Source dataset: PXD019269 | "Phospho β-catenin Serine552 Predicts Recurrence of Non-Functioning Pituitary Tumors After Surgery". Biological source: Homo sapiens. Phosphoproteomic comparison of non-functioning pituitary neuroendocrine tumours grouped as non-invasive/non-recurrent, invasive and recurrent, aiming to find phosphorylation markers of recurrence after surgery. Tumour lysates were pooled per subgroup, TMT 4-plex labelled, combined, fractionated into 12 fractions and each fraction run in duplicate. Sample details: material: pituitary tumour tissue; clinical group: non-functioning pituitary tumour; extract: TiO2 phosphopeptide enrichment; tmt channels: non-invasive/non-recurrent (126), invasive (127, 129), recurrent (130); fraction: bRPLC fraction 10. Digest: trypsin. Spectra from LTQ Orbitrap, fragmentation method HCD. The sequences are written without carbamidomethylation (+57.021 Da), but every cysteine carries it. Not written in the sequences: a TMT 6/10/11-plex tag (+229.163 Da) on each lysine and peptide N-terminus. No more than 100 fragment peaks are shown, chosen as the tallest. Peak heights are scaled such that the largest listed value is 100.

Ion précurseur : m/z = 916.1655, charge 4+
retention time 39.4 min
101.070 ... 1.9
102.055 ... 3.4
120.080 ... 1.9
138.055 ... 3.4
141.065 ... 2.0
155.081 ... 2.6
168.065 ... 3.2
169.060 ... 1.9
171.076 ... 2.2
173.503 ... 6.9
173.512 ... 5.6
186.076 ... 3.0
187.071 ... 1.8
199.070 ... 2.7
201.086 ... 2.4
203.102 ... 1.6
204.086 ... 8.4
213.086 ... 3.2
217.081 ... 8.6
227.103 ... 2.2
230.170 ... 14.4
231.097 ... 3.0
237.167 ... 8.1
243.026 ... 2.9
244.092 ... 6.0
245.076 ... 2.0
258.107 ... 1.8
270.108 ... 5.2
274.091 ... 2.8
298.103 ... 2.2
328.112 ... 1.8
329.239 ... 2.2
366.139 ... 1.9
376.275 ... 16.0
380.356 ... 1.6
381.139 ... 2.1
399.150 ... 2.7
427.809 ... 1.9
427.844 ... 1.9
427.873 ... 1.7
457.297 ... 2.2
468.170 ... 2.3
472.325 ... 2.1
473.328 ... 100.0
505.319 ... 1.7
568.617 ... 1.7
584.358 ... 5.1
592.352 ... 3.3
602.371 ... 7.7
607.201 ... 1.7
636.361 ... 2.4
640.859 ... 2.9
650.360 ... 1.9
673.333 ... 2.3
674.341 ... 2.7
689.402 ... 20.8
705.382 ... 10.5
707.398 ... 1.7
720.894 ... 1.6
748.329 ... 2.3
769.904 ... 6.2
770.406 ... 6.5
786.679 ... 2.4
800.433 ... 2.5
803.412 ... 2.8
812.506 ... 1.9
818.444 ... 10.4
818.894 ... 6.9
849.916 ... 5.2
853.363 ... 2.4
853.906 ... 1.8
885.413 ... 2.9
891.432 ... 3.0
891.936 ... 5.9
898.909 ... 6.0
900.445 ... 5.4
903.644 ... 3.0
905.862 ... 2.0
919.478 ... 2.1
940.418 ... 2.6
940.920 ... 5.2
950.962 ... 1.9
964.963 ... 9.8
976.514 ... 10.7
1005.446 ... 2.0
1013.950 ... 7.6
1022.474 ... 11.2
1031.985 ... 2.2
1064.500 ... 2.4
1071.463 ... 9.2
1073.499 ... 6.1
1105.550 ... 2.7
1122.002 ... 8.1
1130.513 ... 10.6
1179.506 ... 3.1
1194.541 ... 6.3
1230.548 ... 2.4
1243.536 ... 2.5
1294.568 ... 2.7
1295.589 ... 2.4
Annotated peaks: 376.275 -> y(1) +K; 473.328 -> y(2) +P; 237.167 -> y(2)++; 602.371 -> y(3) +E; 689.402 -> y(4) +S; 818.444 -> y(5) +E; 976.514 -> y(7) +GT; 1105.550 -> y(8) +E; 329.239 -> b(1) +V; 457.297 -> b(2) +Q; 812.506 -> b(5) +ILE; 818.894 -> b(11)++; 898.909 -> b(12)++ +C; 1013.950 -> b(14)++ +TE; 1071.463 -> b(15)++ +D; 1179.506 -> b(17)++ +TD; 1243.536 -> b(18)++ +Q; 584.358 -> y(3)-H2O; 800.433 -> y(5)-H2O; 640.859 -> b(9)-H3PO4++; 705.382 -> b(10)-H3PO4++; 769.904 -> b(11)-H3PO4++; 849.916 -> b(12)-H3PO4++; 900.445 -> b(13)-H3PO4++; 940.418 -> b(13)-H2O++; 940.920 -> b(13)-NH3++; 964.963 -> b(14)-H3PO4++; 1005.446 -> b(14)-NH3++; 1022.474 -> b(15)-H3PO4++; 1130.513 -> b(17)-H3PO4++; 1194.541 -> b(18)-H3PO4++; 1294.568 -> b(20)-H3PO4++; 169.060 -> int. EG-H2O; 187.071 -> int. EG; 199.070 -> int. DT-H2O; 201.086 -> int. AE; 203.102 -> int. TE-CO; 213.086 -> int. TE-H2O; 217.081 -> int. DT; 227.103 -> int. EP; 231.097 -> int. TE; 244.092 -> int. NE; 245.076 -> int. ED; 258.107 -> int. AEG; 101.070 -> immonium Q; 102.055 -> immonium E; 230.170 -> whole tag; 770.406 -> b(11)-H3PO4++ M+1
Proposed sequence: VQILERNES(ph)EECTEDTDQAEGTESEPK
Estimated confidence: 99%
Elemental formula: C140[13C]8H240N37[15N]2O64PS | Calculated mass: 3660.6392 Da | Error: -1.7 ppm | Share of listed intensity explained: 71% | Bond coverage: 16 of 26 | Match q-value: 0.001 | Source protein: Zinc finger and BTB domain-containing protein 20 (ZBTB20, Q9HC78)